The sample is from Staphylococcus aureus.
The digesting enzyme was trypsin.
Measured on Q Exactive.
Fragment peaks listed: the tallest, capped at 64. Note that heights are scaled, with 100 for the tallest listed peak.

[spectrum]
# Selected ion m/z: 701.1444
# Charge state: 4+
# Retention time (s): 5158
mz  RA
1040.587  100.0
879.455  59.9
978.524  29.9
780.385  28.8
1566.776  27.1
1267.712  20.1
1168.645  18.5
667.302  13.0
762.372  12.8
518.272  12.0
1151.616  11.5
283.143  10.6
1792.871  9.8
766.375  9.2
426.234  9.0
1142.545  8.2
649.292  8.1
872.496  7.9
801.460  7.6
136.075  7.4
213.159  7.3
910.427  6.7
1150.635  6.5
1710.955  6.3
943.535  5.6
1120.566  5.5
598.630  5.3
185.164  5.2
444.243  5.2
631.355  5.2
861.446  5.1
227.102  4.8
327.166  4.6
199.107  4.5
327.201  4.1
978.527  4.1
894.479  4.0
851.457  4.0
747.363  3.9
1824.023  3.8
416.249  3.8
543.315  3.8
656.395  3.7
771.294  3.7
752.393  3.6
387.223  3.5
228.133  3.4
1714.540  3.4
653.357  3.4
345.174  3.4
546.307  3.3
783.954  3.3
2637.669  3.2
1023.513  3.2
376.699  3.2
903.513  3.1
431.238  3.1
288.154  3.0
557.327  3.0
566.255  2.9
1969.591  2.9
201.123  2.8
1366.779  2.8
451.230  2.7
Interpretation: IEHADTLVVLGSSLVVQPAAGLISHFK
Estimated probability: 99%
Modified residues: none | Chemical formula: C128H209N33O37 | Precursor error: -0.1 ppm | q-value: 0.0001 | Species: Staphylococcus aureus
Ion assignments: y3+ = 431.238, y4+ = 518.272, y5+ = 631.355, y7+ = 801.460, y8+ = 872.496, y9+ = 943.535, y10+ = 1040.587, y11+ = 1168.645, y12+ = 1267.712, y13+ = 1366.779, y15++ = 783.954, y17+ = 1710.955, y18+ = 1824.023, b4+ = 451.230, b5+ = 566.255, b6+ = 667.302, b7+ = 780.385, b8+ = 879.455, b9+ = 978.524, b10++ = 546.307, y11-H2O+ = 1150.635, y11-NH3+ = 1151.616, y18-H2O++ = 903.513, b6-H2O+ = 649.292, b7-H2O+ = 762.372, b8-H2O+ = 861.446, a7+ = 752.393, a8+ = 851.457, internal LV-CO = 185.164, internal SL = 201.123, internal LV = 213.159, internal VQ = 228.133, internal SSL = 288.154, internal VVQ = 327.201, internal LGSS = 345.174, internal SSLV = 387.223